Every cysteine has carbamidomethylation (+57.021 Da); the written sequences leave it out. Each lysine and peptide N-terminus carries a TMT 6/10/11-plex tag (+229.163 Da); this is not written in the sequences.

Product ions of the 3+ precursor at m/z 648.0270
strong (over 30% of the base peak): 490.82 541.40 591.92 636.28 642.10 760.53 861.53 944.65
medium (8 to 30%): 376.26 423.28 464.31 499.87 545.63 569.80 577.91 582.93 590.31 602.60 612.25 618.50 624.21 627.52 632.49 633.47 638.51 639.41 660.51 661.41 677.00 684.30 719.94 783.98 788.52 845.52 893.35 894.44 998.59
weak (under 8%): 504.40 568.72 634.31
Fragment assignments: 464.31 (b2), 490.82 (y9-H2O(2+)), 499.87 (y9(2+)), 541.40 (b8(2+)), 568.72 (y11-H2O(2+)), 577.91 (y11(2+)), 582.93 (b9-H2O(2+)), 590.31 (y5), 591.92 (b9(2+)), 632.49 (a4 or b10-H2O(2+)), 660.51 (b4), 661.41 (y6), 677.00 (b11(2+)), 760.53 (y7), 788.52 (b5), 845.52 (b6), 861.53 (y8), 944.65 (b7), 998.59 (y9)
Call: SFPVQGVHTVAQTVSR [near certain, 99%]
PTMs: only the fixed ones; Mass error: -2.2 ppm; Matched intensity: 55%; Backbone bonds with an ion: 9 of 15; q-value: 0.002; Protein match: AT-rich interactive domain-containing protein 2 (ARID2, Q68CP9); Position in protein: 668-683; Precursor neutral mass: 1941.059 Da; Peptide ends: one end was not made by the enzyme

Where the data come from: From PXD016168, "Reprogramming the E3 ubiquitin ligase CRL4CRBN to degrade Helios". Sample from Homo sapiens. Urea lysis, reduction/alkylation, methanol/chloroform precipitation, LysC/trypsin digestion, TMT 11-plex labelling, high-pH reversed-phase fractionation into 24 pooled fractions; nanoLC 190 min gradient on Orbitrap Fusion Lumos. Experimental condition: run type: fraction series; strain: Jurkat; material: cells; health: T-cell acute lymphoblastic leukemia cell line; time: 4 hours; tmt channels: vehicle (DMSO) x3, ALV1 1 µM, ALV2 1 µM; fraction: 12. Enzyme used for proteolysis: trypsin. Fragmentation: CID; instrument: Orbitrap Fusion Lumos. Fragment tolerance: 0.5 m/z.